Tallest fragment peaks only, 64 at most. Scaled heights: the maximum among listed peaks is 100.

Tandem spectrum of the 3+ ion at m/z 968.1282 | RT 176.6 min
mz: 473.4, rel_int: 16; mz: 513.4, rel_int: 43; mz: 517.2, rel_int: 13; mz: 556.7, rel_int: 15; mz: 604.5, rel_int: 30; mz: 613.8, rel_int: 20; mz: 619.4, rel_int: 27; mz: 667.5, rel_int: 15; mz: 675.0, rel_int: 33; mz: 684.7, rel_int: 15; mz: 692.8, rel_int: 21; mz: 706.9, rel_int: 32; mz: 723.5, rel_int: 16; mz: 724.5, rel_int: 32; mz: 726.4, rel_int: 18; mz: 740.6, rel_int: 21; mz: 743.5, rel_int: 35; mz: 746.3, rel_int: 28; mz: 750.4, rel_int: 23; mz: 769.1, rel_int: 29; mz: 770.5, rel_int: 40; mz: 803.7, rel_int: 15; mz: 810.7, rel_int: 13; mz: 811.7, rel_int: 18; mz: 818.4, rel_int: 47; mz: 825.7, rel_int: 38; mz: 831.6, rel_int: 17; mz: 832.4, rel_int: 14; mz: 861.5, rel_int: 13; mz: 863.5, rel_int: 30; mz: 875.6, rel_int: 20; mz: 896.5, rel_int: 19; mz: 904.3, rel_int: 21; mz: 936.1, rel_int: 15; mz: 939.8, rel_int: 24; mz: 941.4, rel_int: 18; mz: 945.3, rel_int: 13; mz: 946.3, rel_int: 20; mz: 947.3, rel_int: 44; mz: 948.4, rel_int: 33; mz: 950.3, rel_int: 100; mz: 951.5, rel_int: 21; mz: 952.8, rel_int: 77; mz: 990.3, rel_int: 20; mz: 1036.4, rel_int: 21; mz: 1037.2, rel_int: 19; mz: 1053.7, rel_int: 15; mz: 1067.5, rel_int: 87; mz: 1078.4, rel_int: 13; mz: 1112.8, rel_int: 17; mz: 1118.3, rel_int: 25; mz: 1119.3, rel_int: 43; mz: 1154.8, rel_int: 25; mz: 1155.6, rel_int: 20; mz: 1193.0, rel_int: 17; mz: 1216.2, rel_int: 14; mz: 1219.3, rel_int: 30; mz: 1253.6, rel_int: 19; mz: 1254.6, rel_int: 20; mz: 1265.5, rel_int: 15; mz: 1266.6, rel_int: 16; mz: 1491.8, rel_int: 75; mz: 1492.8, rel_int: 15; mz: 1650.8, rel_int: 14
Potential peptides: unknown

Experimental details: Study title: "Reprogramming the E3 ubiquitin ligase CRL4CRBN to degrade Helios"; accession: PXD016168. Sample species: Homo sapiens. The sample: run type: fraction series; strain: Jurkat; material: cells; health: T-cell acute lymphoblastic leukemia cell line; time: 4 hours; tmt channels: vehicle (DMSO) x3, ALV1 1 µM, ALV2 1 µM; fraction: 13. The digestion used trypsin. Setup: Orbitrap Fusion Lumos, CID. Fragment masses are of low resolution, good to about 0.5 m/z.